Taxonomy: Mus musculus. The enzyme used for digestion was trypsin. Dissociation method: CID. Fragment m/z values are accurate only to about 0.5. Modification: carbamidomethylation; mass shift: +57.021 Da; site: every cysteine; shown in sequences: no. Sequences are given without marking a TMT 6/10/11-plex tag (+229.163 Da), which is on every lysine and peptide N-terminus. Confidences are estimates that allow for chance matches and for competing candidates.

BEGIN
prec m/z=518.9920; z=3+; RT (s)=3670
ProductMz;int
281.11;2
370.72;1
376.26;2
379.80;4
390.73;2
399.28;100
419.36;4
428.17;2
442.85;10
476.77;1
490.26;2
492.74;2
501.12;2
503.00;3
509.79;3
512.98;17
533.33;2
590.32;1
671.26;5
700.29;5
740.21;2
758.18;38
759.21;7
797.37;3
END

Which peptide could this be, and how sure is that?
GSLALSPPLNK (near certain, 99%)

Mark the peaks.
379.80: b6^2; 399.28: y5^2; 419.36: b7-18^2; 442.85: y6^2; 490.26: y2; 512.98: p-18^3; 533.33: b9^2; 671.26: b5; 700.29: y4; 758.18: b6; 759.21: b6 13C; 797.37: y5